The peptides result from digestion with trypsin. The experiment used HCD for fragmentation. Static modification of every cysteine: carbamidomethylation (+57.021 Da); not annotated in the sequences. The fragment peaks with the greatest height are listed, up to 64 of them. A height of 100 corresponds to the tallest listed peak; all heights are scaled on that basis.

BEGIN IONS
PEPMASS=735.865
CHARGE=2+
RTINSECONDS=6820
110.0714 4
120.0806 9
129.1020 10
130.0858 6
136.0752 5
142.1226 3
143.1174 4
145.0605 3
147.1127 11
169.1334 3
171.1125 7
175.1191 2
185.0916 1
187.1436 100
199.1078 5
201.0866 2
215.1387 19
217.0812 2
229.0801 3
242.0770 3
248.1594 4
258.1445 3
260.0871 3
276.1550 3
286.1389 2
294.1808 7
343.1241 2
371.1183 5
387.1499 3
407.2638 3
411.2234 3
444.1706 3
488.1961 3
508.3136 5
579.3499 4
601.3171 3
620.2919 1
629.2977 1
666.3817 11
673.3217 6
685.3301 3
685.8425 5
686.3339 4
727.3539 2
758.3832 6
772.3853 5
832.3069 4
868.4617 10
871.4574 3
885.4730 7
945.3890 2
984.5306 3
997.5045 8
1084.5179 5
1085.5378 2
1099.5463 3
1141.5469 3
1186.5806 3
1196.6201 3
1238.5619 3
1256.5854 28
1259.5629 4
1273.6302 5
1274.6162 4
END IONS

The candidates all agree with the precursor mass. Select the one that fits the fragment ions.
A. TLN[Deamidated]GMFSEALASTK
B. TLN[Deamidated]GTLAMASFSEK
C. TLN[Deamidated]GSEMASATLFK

Answer: C
b and y ions with a match: 7 for A, 8 for B and 13 for C.

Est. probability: 0.90
Peaks accounted for:
| m/z | ion |
|---|---|
| 120.08 | immonium F |
| 129.10 | y1-H2O |
| 130.09 | y1-NH3 |
| 145.06 | internal-GS |
| 147.11 | y1 |
| 187.14 | a2 |
| 215.14 | b2 |
| 217.08 | internal-SE |
| 242.08 | internal-N[Deamidated]GS-H2O |
| 260.09 | internal-N[Deamidated]GS |
| 286.14 | internal-LN[Deamidated]G |
| 294.18 | y2 |
| 407.26 | y3 |
| 508.31 | y4 |
| 579.35 | y5 |
| 620.29 | y12-NH3(2+) |
| 666.38 | y6 |
| 685.33 | y13(2+) |
| 727.35 | parent-NH3(2+) |
| 868.46 | y8 |
| 945.39 | b10-H2O |
| 997.50 | y9 |
| 1084.52 | y10 |
| 1141.55 | y11 |
| 1238.56 | y12-H2O |
| 1256.59 | y12 |